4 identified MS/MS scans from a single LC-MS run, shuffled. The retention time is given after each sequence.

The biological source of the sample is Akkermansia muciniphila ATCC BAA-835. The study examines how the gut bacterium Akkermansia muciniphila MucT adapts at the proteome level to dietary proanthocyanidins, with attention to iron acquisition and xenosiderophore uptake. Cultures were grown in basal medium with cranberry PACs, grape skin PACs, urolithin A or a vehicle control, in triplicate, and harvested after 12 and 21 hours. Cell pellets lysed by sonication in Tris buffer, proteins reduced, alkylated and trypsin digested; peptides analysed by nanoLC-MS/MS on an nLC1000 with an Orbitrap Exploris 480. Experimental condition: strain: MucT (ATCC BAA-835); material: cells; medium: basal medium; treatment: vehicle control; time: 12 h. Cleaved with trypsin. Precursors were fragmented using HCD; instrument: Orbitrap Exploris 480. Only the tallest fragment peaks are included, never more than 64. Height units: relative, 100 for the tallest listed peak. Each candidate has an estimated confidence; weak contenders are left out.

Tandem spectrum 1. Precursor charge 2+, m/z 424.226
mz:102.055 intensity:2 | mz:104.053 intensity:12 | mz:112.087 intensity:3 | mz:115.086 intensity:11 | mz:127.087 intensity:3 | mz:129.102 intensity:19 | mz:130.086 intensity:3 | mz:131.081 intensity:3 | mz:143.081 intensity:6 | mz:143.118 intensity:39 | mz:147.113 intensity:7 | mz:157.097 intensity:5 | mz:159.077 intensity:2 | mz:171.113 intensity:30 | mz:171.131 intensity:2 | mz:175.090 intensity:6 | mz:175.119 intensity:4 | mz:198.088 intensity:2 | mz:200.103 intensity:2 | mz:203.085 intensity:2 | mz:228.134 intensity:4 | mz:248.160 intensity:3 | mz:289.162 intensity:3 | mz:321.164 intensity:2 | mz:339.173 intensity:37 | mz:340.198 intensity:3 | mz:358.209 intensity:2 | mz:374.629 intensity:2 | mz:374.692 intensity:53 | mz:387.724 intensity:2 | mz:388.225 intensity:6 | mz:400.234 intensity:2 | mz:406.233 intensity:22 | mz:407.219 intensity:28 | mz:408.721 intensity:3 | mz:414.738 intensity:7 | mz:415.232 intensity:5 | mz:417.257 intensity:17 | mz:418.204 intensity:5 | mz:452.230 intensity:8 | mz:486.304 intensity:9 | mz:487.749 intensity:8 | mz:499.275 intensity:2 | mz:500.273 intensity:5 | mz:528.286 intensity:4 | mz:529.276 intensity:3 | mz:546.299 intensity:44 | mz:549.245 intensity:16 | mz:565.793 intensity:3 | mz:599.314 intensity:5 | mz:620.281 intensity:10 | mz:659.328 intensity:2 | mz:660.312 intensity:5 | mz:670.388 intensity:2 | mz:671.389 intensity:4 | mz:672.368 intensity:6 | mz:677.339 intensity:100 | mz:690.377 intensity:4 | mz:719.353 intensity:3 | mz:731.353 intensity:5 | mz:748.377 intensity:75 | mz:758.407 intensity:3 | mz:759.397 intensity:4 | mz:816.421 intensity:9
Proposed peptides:
  VAMENRK | 99%
Fragment assignments:
mz:102.055 intensity:2 id:imm E | mz:104.053 intensity:12 id:imm M | mz:112.087 intensity:3 id:imm R-17 | mz:115.086 intensity:11 id:? | mz:127.087 intensity:3 id:? | mz:129.102 intensity:19 id:y1-18 | mz:130.086 intensity:3 id:y1-17 | mz:131.081 intensity:3 id:? | mz:143.081 intensity:6 id:? | mz:143.118 intensity:39 id:a2 | mz:147.113 intensity:7 id:y1 | mz:157.097 intensity:5 id:? | mz:159.077 intensity:2 id:? | mz:171.113 intensity:30 id:b2 | mz:171.131 intensity:2 id:? | mz:175.090 intensity:6 id:internal AM-28 | mz:175.119 intensity:4 id:? | mz:198.088 intensity:2 id:? | mz:200.103 intensity:2 id:? | mz:203.085 intensity:2 id:internal AM | mz:228.134 intensity:4 id:? | mz:248.160 intensity:3 id:? | mz:289.162 intensity:3 id:? | mz:321.164 intensity:2 id:? | mz:339.173 intensity:37 id:y5^2+ | mz:340.198 intensity:3 id:? | mz:358.209 intensity:2 id:? | mz:374.629 intensity:2 id:? | mz:374.692 intensity:53 id:y6^2+ | mz:387.724 intensity:2 id:? | mz:388.225 intensity:6 id:? | mz:400.234 intensity:2 id:y3-17 | mz:406.233 intensity:22 id:? | mz:407.219 intensity:28 id:? | mz:408.721 intensity:3 id:? | mz:414.738 intensity:7 id:? | mz:415.232 intensity:5 id:? | mz:417.257 intensity:17 id:y3 | mz:418.204 intensity:5 id:? | mz:452.230 intensity:8 id:? | mz:486.304 intensity:9 id:? | mz:487.749 intensity:8 id:? | mz:499.275 intensity:2 id:? | mz:500.273 intensity:5 id:? | mz:528.286 intensity:4 id:y4-18 | mz:529.276 intensity:3 id:y4-17 | mz:546.299 intensity:44 id:y4 | mz:549.245 intensity:16 id:? | mz:565.793 intensity:3 id:? | mz:599.314 intensity:5 id:? | mz:620.281 intensity:10 id:? | mz:659.328 intensity:2 id:y5-18 | mz:660.312 intensity:5 id:y5-17 | mz:670.388 intensity:2 id:? | mz:671.389 intensity:4 id:? | mz:672.368 intensity:6 id:? | mz:677.339 intensity:100 id:y5 | mz:690.377 intensity:4 id:? | mz:719.353 intensity:3 id:? | mz:731.353 intensity:5 id:y6-17 | mz:748.377 intensity:75 id:y6 | mz:758.407 intensity:3 id:? | mz:759.397 intensity:4 id:? | mz:816.421 intensity:9 id:?
Apparently also in the isolation window: AAGVASGSGEPNKK, charge 3, m/z 424.89; its peaks: b2 143.081, b3 200.103, y4 486.304, y6 672.368, y7 759.397, y8 816.421
RT (min): 7.0

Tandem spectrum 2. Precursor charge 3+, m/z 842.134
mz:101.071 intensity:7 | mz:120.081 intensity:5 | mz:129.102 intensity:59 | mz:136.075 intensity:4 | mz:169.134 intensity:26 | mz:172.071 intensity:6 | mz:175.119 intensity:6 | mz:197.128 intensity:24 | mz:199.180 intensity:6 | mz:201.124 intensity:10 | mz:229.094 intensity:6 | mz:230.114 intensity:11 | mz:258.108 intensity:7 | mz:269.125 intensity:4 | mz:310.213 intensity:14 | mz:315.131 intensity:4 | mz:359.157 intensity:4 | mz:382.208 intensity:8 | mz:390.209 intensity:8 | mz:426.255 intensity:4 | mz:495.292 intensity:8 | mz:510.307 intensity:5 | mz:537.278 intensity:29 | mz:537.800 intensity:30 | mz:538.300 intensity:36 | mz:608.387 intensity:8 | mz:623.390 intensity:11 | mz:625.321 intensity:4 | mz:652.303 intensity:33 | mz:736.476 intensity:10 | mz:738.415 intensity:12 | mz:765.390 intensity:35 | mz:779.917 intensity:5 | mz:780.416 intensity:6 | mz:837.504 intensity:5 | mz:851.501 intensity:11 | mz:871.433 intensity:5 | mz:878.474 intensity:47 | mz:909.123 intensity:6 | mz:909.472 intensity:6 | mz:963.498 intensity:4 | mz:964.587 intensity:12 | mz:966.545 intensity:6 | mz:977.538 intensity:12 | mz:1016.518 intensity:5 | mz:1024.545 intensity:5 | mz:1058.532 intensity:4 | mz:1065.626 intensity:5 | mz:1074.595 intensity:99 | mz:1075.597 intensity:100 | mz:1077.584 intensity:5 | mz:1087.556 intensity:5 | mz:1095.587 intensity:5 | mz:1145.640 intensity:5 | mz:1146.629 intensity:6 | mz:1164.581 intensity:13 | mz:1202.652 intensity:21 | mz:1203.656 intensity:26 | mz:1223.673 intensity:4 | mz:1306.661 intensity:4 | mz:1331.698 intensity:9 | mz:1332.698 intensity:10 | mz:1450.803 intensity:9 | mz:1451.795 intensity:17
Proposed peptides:
  DIKPGNILLTQEGAPVLIDFGASR | 99%
Fragment assignments:
mz:101.071 intensity:7 id:imm Q | mz:120.081 intensity:5 id:imm F | mz:129.102 intensity:59 id:? | mz:136.075 intensity:4 id:? | mz:169.134 intensity:26 id:internal PV-28 | mz:172.071 intensity:6 id:internal GN | mz:175.119 intensity:6 id:y1 | mz:197.128 intensity:24 id:internal PV | mz:199.180 intensity:6 id:? | mz:201.124 intensity:10 id:a2 | mz:229.094 intensity:6 id:? | mz:230.114 intensity:11 id:internal TQ | mz:258.108 intensity:7 id:internal QE | mz:269.125 intensity:4 id:internal PGN | mz:310.213 intensity:14 id:internal PVL | mz:315.131 intensity:4 id:internal QEG | mz:359.157 intensity:4 id:internal TQE | mz:382.208 intensity:8 id:internal PGNI | mz:390.209 intensity:8 id:y4 | mz:426.255 intensity:4 id:b8^2+ | mz:495.292 intensity:8 id:internal PGNIL | mz:510.307 intensity:5 id:? | mz:537.278 intensity:29 id:y5 | mz:537.800 intensity:30 id:y10^2+ | mz:538.300 intensity:36 id:y10^2+ iso1 | mz:608.387 intensity:8 id:? | mz:623.390 intensity:11 id:? | mz:625.321 intensity:4 id:? | mz:652.303 intensity:33 id:y6 | mz:736.476 intensity:10 id:? | mz:738.415 intensity:12 id:b7 | mz:765.390 intensity:35 id:y7 | mz:779.917 intensity:5 id:? | mz:780.416 intensity:6 id:? | mz:837.504 intensity:5 id:? | mz:851.501 intensity:11 id:b8 | mz:871.433 intensity:5 id:? | mz:878.474 intensity:47 id:y8 | mz:909.123 intensity:6 id:? | mz:909.472 intensity:6 id:? | mz:963.498 intensity:4 id:? | mz:964.587 intensity:12 id:b9 | mz:966.545 intensity:6 id:? | mz:977.538 intensity:12 id:y9 | mz:1016.518 intensity:5 id:? | mz:1024.545 intensity:5 id:? | mz:1058.532 intensity:4 id:? | mz:1065.626 intensity:5 id:b10 | mz:1074.595 intensity:99 id:y10 | mz:1075.597 intensity:100 id:y10 iso1 | mz:1077.584 intensity:5 id:? | mz:1087.556 intensity:5 id:? | mz:1095.587 intensity:5 id:? | mz:1145.640 intensity:5 id:y11 | mz:1146.629 intensity:6 id:? | mz:1164.581 intensity:13 id:? | mz:1202.652 intensity:21 id:y12 | mz:1203.656 intensity:26 id:y12 iso1 | mz:1223.673 intensity:4 id:? | mz:1306.661 intensity:4 id:? | mz:1331.698 intensity:9 id:y13 | mz:1332.698 intensity:10 id:y13 iso1 | mz:1450.803 intensity:9 id:b14 | mz:1451.795 intensity:17 id:?
RT (min): 43.3

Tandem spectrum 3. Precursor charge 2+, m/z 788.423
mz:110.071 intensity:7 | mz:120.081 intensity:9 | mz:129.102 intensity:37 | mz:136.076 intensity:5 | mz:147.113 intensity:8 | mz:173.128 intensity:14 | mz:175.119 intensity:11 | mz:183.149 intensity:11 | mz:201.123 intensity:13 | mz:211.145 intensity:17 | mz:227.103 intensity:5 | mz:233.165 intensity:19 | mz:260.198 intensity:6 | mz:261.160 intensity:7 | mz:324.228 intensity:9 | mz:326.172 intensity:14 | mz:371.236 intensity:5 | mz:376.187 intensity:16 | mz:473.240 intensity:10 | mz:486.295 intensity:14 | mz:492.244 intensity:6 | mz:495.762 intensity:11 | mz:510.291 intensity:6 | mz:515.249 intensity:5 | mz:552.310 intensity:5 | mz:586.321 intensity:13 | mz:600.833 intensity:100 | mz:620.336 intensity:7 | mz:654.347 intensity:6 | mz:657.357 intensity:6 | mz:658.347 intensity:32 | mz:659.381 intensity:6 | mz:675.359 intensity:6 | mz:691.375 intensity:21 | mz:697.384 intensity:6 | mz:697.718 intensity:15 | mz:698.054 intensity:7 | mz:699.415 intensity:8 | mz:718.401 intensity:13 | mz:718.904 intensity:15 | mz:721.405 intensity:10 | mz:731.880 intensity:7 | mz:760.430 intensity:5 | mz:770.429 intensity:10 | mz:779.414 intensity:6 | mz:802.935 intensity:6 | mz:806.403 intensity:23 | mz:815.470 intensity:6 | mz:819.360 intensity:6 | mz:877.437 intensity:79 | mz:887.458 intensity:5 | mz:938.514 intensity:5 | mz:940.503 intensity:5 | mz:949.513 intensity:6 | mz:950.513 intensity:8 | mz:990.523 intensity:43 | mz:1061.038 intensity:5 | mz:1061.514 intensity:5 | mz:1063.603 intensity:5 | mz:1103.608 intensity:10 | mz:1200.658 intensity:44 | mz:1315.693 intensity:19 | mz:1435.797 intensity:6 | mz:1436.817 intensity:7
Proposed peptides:
  LFDPLIADAKTSER | 99%
Fragment assignments:
mz:110.071 intensity:7 id:? | mz:120.081 intensity:9 id:imm F | mz:129.102 intensity:37 id:? | mz:136.076 intensity:5 id:? | mz:147.113 intensity:8 id:? | mz:173.128 intensity:14 id:? | mz:175.119 intensity:11 id:y1 | mz:183.149 intensity:11 id:internal PL-28 | mz:201.123 intensity:13 id:? | mz:211.145 intensity:17 id:internal PL | mz:227.103 intensity:5 id:? | mz:233.165 intensity:19 id:a2 | mz:260.198 intensity:6 id:? | mz:261.160 intensity:7 id:b2 | mz:324.228 intensity:9 id:internal PLI | mz:326.172 intensity:14 id:internal DPL | mz:371.236 intensity:5 id:? | mz:376.187 intensity:16 id:b3 | mz:473.240 intensity:10 id:b4 | mz:486.295 intensity:14 id:? | mz:492.244 intensity:6 id:y4 | mz:495.762 intensity:11 id:y9^2+ | mz:510.291 intensity:6 id:internal PLIAD | mz:515.249 intensity:5 id:? | mz:552.310 intensity:5 id:y10^2+ | mz:586.321 intensity:13 id:b5 | mz:600.833 intensity:100 id:y11^2+ | mz:620.336 intensity:7 id:y5 | mz:654.347 intensity:6 id:? | mz:657.357 intensity:6 id:? | mz:658.347 intensity:32 id:y12^2+ | mz:659.381 intensity:6 id:? | mz:675.359 intensity:6 id:? | mz:691.375 intensity:21 id:y6 | mz:697.384 intensity:6 id:? | mz:697.718 intensity:15 id:? | mz:698.054 intensity:7 id:? | mz:699.415 intensity:8 id:? | mz:718.401 intensity:13 id:? | mz:718.904 intensity:15 id:? | mz:721.405 intensity:10 id:? | mz:731.880 intensity:7 id:y13^2+ | mz:760.430 intensity:5 id:? | mz:770.429 intensity:10 id:? | mz:779.414 intensity:6 id:precursor-18^2+ | mz:802.935 intensity:6 id:? | mz:806.403 intensity:23 id:y7 | mz:815.470 intensity:6 id:? | mz:819.360 intensity:6 id:? | mz:877.437 intensity:79 id:y8 | mz:887.458 intensity:5 id:? | mz:938.514 intensity:5 id:? | mz:940.503 intensity:5 id:? | mz:949.513 intensity:6 id:? | mz:950.513 intensity:8 id:? | mz:990.523 intensity:43 id:y9 | mz:1061.038 intensity:5 id:? | mz:1061.514 intensity:5 id:? | mz:1063.603 intensity:5 id:? | mz:1103.608 intensity:10 id:y10 | mz:1200.658 intensity:44 id:y11 | mz:1315.693 intensity:19 id:y12 | mz:1435.797 intensity:6 id:? | mz:1436.817 intensity:7 id:?
RT (min): 29.2

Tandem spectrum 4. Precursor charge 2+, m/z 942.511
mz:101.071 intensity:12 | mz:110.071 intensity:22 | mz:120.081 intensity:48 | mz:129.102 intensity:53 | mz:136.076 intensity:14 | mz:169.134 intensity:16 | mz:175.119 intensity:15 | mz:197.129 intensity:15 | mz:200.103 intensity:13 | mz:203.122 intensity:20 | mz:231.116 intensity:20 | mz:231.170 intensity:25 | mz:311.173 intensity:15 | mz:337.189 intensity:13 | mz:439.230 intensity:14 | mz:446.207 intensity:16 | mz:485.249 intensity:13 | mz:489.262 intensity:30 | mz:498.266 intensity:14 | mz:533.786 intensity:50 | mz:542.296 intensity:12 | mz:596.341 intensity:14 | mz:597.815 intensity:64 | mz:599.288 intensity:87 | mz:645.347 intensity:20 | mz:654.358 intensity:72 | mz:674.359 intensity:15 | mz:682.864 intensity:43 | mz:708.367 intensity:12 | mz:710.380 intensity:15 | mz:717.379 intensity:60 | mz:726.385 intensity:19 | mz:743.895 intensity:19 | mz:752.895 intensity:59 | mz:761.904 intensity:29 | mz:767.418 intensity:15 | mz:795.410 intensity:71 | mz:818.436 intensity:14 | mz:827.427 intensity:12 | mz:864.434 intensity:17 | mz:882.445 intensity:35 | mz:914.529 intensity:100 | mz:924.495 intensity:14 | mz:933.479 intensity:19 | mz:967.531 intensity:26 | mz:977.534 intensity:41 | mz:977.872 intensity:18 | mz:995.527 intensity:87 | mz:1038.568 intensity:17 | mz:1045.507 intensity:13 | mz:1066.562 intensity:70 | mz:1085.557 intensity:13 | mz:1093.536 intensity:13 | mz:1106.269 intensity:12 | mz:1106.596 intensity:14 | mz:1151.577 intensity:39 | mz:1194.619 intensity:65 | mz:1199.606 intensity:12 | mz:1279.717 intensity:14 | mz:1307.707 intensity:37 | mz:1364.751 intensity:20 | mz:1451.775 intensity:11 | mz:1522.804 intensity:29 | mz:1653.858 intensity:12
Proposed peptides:
  ERQANPVSIAQLGSAMVL | 90%
Fragment assignments:
mz:101.071 intensity:12 id:imm Q | mz:110.071 intensity:22 id:? | mz:120.081 intensity:48 id:? | mz:129.102 intensity:53 id:? | mz:136.076 intensity:14 id:? | mz:169.134 intensity:16 id:internal PV-28 | mz:175.119 intensity:15 id:? | mz:197.129 intensity:15 id:internal PV | mz:200.103 intensity:13 id:internal QA | mz:203.122 intensity:20 id:internal MV-28 | mz:231.116 intensity:20 id:internal MV | mz:231.170 intensity:25 id:y2 | mz:311.173 intensity:15 id:internal NPV | mz:337.189 intensity:13 id:? | mz:439.230 intensity:14 id:? | mz:446.207 intensity:16 id:? | mz:485.249 intensity:13 id:b4 | mz:489.262 intensity:30 id:b9-18^2+ | mz:498.266 intensity:14 id:b9^2+ | mz:533.786 intensity:50 id:b10^2+ | mz:542.296 intensity:12 id:? | mz:596.341 intensity:14 id:internal PVSIAQ | mz:597.815 intensity:64 id:b11^2+ | mz:599.288 intensity:87 id:b5 | mz:645.347 intensity:20 id:b12-18^2+ | mz:654.358 intensity:72 id:b12^2+ | mz:674.359 intensity:15 id:b13-17^2+ | mz:682.864 intensity:43 id:b13^2+ | mz:708.367 intensity:12 id:? | mz:710.380 intensity:15 id:? | mz:717.379 intensity:60 id:b14-18^2+ | mz:726.385 intensity:19 id:b14^2+ | mz:743.895 intensity:19 id:? | mz:752.895 intensity:59 id:b15-18^2+ | mz:761.904 intensity:29 id:b15^2+ | mz:767.418 intensity:15 id:a7 | mz:795.410 intensity:71 id:b7 | mz:818.436 intensity:14 id:y8 | mz:827.427 intensity:12 id:b16^2+ | mz:864.434 intensity:17 id:b8-18 | mz:882.445 intensity:35 id:b8 | mz:914.529 intensity:100 id:? | mz:924.495 intensity:14 id:? | mz:933.479 intensity:19 id:? | mz:967.531 intensity:26 id:a9 | mz:977.534 intensity:41 id:? | mz:977.872 intensity:18 id:? | mz:995.527 intensity:87 id:b9 | mz:1038.568 intensity:17 id:a10 | mz:1045.507 intensity:13 id:? | mz:1066.562 intensity:70 id:b10 | mz:1085.557 intensity:13 id:? | mz:1093.536 intensity:13 id:? | mz:1106.269 intensity:12 id:? | mz:1106.596 intensity:14 id:? | mz:1151.577 intensity:39 id:? | mz:1194.619 intensity:65 id:b11 | mz:1199.606 intensity:12 id:? | mz:1279.717 intensity:14 id:a12 | mz:1307.707 intensity:37 id:b12 | mz:1364.751 intensity:20 id:? | mz:1451.775 intensity:11 id:b14 | mz:1522.804 intensity:29 id:b15 | mz:1653.858 intensity:12 id:b16
RT (min): 42.0